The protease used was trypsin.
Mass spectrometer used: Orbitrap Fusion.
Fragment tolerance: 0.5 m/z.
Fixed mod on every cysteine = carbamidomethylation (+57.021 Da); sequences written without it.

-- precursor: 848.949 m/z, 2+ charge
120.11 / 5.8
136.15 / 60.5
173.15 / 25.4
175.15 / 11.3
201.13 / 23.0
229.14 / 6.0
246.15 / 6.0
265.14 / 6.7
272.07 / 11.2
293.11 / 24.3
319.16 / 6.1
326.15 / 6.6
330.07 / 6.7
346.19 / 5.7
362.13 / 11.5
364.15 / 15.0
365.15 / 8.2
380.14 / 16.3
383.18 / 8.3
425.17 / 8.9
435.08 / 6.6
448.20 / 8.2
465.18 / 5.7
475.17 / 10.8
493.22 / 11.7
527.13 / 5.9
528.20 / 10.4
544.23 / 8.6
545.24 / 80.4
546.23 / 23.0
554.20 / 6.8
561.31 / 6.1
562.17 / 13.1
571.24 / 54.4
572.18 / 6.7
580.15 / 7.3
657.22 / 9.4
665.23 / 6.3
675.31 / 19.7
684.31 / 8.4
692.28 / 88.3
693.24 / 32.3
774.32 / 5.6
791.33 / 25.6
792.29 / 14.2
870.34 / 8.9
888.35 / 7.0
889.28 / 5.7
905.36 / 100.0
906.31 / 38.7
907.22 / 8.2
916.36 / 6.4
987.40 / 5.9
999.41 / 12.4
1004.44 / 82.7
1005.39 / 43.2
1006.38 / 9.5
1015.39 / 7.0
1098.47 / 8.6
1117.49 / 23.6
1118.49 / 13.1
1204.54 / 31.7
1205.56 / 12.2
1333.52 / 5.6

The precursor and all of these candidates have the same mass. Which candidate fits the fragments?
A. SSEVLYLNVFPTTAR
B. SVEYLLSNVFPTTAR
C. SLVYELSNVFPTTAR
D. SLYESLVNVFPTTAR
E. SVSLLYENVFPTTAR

The answer is SLYESLVNVFPTTAR, option D. b and y ions with a match: 10 for A, 10 for B, 11 for C, 15 for D and 10 for E.

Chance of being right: 99%
Explained peaks: 175.15 y1; 246.15 y2; 448.20 y4; 545.24 y5; 692.28 y6; 791.33 y7; 905.36 y8; 1004.44 y9; 1117.49 y10; 1204.54 y11; 201.13 b2; 364.15 b3; 493.22 b4; 580.15 b5; 229.14 y2-NH3; 330.07 y3-NH3; 527.13 y5-H2O; 528.20 y5-NH3; 346.19 b3-H2O; 475.17 b4-H2O; 562.17 b5-H2O; 173.15 a2; 465.18 a4; 665.23 a6; 675.31 b6-H2O or y6-NH3; 120.11 F immonium; 136.15 Y immonium; 546.23 y5 13C; 1118.49 y10 13C; 1205.56 y11 13C